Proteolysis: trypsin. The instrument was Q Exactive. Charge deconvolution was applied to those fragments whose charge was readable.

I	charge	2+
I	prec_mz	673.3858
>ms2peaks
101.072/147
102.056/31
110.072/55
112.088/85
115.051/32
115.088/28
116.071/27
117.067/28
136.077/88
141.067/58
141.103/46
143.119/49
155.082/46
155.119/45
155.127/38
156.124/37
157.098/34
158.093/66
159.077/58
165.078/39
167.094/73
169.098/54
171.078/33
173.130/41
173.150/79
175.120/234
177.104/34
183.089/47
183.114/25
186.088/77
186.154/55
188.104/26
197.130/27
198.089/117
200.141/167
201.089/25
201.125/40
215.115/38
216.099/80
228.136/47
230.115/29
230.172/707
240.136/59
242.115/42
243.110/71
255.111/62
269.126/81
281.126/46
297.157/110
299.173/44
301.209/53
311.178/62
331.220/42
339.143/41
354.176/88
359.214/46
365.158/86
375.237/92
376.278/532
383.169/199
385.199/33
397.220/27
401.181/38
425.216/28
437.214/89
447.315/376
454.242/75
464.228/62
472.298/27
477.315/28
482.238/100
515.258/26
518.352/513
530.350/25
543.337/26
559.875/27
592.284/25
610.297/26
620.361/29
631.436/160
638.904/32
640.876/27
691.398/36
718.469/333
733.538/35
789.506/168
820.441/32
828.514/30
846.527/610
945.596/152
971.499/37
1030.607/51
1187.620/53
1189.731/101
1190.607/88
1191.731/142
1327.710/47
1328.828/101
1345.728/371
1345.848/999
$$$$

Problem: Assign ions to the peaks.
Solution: 230.172: tag ion, 846.527: y7, 376.278: y1, 518.352: y3, 447.315: y2, 718.469: y5, 383.169: b6-18, 789.506: y6, 631.436: y4, 945.596: y8, 198.089: GGT-18 internal, 482.238: b7-18, 216.099: GGT internal, 186.088: b3, 243.110: b4, 158.093: a3, 228.136: VGA internal, 401.181: b6, 215.115: a4, 115.051: b2, 828.514: y7-18, 610.297: b9-18, 543.337: y10-18(2+)

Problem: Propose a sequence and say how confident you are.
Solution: GGAGGTVGASIAAK[TMT6plex]
Confidence in the match: almost certain

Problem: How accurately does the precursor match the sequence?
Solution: Calculated m/z 673.3855 implies an error of +0.5 ppm.

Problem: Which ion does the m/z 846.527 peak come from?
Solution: Ion: y7. m/z: 846.527. Corresponds to the last 7 residues (GASIAAK), charge 1+.

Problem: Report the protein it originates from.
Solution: Probable extra-cytoplasmic solute receptor (H16_A2980, Q0K7G5), residues 82 to 95.